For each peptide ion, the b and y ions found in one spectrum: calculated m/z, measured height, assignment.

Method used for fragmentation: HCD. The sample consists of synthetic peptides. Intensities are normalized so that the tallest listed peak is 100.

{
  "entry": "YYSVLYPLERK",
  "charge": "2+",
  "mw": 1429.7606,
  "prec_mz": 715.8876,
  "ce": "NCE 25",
  "productMz": [147.113, 303.214, 327.134, 403.232, 414.166, 432.257, 459.774, 509.308, 513.234, 545.341, 552.824, 626.318, 634.356, 642.393, 789.382, 805.457, 918.541, 1017.609, 1104.641, 1267.704, 1284.662],
  "relInt": [2, 8, 34, 2, 24, 2, 3, 9, 10, 2, 46, 16, 16, 100, 6, 96, 73, 16, 61, 2, 2],
  "label": ["y1", "y2", "b2", "y6^2+", "b3", "y3", "y7^2+", "y8^2+", "b4", "y4", "y9^2+", "b5", "y10^2+", "y5", "b6", "y6", "y7", "y8", "y9", "y10", "b10"]
}

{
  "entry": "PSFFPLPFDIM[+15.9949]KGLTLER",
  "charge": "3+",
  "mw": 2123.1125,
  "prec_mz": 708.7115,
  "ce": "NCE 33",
  "productMz": [175.119, 185.092, 304.162, 332.160, 417.246, 479.229, 482.268, 518.293, 576.282, 596.324, 631.377, 669.858, 688.399, 689.366, 718.384, 774.926, 816.494, 823.453, 896.987, 963.529, 1014.037, 1048.514, 1076.613, 1191.640, 1435.761, 1436.728],
  "relInt": [16, 25, 4, 31, 4, 8, 2, 6, 3, 3, 4, 4, 25, 7, 100, 10, 16, 35, 12, 8, 3, 3, 7, 6, 19, 9],
  "label": ["y1", "b2", "y2", "b3", "y3", "b4", "y8^2+", "y4", "b5", "y10^2+", "y5", "y11^2+", "y6", "b6", "y12^2+", "y13^2+", "y7", "y14^2+", "y15^2+", "y8", "y17^2+", "b9", "y9", "y10", "y12", "b12"]
}

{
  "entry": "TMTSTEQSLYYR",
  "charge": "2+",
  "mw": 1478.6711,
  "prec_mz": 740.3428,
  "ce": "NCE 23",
  "productMz": [175.119, 233.095, 334.143, 338.182, 421.175, 501.246, 522.223, 530.259, 573.775, 614.330, 624.299, 651.265, 689.819, 701.362, 779.324, 829.420, 866.356, 958.463, 979.440, 1059.510, 1142.503, 1146.543, 1247.590, 1305.567],
  "relInt": [11, 58, 30, 25, 6, 37, 4, 6, 2, 15, 74, 6, 7, 35, 9, 40, 4, 37, 5, 37, 4, 54, 100, 2],
  "label": ["y1", "b2", "b3", "y2", "b4", "y3", "b5", "y8^2+", "y9^2+", "y4", "y10^2+", "b6", "y11^2+", "y5", "b7", "y6", "b8", "y7", "b9", "y8", "b10", "y9", "y10", "b11"]
}